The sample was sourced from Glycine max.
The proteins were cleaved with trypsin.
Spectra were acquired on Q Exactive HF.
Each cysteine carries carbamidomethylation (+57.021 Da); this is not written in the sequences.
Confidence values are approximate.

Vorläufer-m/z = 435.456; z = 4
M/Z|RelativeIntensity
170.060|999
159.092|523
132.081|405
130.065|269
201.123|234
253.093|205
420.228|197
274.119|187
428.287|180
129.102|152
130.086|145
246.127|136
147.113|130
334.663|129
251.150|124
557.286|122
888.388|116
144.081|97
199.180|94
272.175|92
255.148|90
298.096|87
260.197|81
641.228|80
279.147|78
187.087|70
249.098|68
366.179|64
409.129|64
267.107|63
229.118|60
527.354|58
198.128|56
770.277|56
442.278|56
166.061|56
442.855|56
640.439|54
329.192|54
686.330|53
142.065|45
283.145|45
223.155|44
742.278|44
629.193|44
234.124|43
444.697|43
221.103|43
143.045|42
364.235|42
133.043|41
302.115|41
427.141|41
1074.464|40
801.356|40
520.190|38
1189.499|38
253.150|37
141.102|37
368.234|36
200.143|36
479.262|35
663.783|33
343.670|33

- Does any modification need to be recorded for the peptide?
  No, nothing to report.

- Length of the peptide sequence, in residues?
  A total of 13 residues.

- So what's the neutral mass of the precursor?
  1737.795 Da, obtained as 4 × (m/z − 1.00728).

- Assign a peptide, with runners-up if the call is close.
  WILHDWSDEHCIK
Reliability: 99%

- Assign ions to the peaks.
  imm W	159.09
y3	420.23
y1-H2O	129.10
y1-NH3	130.09
y1	147.11
y5-H2O 2+	334.66
y4	557.29
y7	888.39
a2	272.18
y2	260.20
y4 2+	279.15
internal LHD	366.18
internal EHC-H2O	409.13
y10 3+	442.86
y5	686.33
y7 2+	444.70
internal ILH	364.24
imm C(cam)	133.04
internal EHC	427.14
y8	1074.46
y6	801.36
y9	1189.50
internal ILHD	479.26
y10 2+	663.78
y5 2+	343.67

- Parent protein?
  Inositol methyltransferase (LOC100812768, G9I8U0), residues 271 to 283.